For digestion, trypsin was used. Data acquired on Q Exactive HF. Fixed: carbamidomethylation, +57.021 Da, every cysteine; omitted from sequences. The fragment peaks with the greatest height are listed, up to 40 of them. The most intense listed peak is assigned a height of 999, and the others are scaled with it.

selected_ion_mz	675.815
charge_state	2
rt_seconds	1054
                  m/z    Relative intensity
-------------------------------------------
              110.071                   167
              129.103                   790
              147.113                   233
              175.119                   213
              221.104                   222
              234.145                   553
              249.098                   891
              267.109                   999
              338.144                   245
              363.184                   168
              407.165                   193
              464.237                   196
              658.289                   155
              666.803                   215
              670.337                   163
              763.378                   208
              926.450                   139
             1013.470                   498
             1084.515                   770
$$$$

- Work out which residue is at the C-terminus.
  K, that is, lysine.

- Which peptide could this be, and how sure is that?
  #1 EHASYGEITESK, probability 0.99

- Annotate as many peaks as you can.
  110.07	imm. H
129.10	y1-18
147.11	y1
234.15	y2
249.10	b2-18
267.11	b2
338.14	b3
363.18	y3
407.17	b4-18
464.24	y4
666.80	precursor-18^2+
763.38	y7
926.45	y8
1013.47	y9
1084.52	y10

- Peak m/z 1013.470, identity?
  That's y9 at m/z 1013.470, in other words the last 9 residues (SYGEITESK), charge 1+.

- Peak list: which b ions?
  b2 and b3.

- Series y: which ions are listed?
  y1, y2, y3, y4, y7, y8, y9 and y10.